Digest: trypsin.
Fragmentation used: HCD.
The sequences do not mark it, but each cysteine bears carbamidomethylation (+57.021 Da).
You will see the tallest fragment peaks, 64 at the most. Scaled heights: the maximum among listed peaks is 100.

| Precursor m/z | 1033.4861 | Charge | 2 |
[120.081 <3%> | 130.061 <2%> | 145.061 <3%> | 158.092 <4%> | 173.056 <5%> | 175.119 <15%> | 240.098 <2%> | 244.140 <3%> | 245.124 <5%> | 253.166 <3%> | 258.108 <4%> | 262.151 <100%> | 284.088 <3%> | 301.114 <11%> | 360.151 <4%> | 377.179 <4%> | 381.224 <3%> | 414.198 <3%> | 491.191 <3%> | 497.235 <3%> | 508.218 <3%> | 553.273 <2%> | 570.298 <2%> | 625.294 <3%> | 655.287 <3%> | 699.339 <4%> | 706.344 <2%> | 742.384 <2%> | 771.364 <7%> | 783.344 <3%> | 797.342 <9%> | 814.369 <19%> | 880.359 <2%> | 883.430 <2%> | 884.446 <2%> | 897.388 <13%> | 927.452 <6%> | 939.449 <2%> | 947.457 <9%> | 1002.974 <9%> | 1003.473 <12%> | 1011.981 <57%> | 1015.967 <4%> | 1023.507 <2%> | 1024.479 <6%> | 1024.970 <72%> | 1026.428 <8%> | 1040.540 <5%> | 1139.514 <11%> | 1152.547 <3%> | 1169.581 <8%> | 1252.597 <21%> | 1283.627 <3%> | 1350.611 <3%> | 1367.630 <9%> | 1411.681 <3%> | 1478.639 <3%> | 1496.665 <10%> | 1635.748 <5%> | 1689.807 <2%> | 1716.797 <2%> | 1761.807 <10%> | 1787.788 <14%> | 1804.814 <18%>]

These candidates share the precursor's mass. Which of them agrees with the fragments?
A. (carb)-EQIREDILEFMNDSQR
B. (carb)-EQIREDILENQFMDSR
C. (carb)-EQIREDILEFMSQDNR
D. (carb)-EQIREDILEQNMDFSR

Final answer: B, (carb)-EQIREDILENQFMDSR.

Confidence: high, 99%
Fragment matches:
262.15 y2
1024.97 p-NH3(2+)
1252.60 y10
814.37 b6
1804.81 b14
175.12 y1
1787.79 b14-NH3
897.39 y7
301.11 b2
1139.51 y9
1496.67 y12
797.34 b6-NH3
1367.63 y11
947.46 y15(2+)
1026.43 y8
1169.58 b9
771.36 b12-NH3(2+)
927.45 b7
1024.48 p-H2O(2+)
1040.54 b8
173.06 b1
245.12 y2-NH3
1635.75 y13-NH3
158.09 y1-NH3
377.18 y3
360.15 y3-NH3
699.34 b5
655.29 y5
414.20 b3
1283.63 b10
120.08 F immonium
491.19 y4-NH3
1152.55 b9-NH3
284.09 b2-NH3
1350.61 y11-NH3
783.34 y6
145.06 a1
1411.68 b11
508.22 y4
244.14 y2-H2O
883.43 y14(2+)
880.36 y7-NH3
706.34 b11(2+)
553.27 b4-NH3
1023.51 b8-NH3
570.30 b4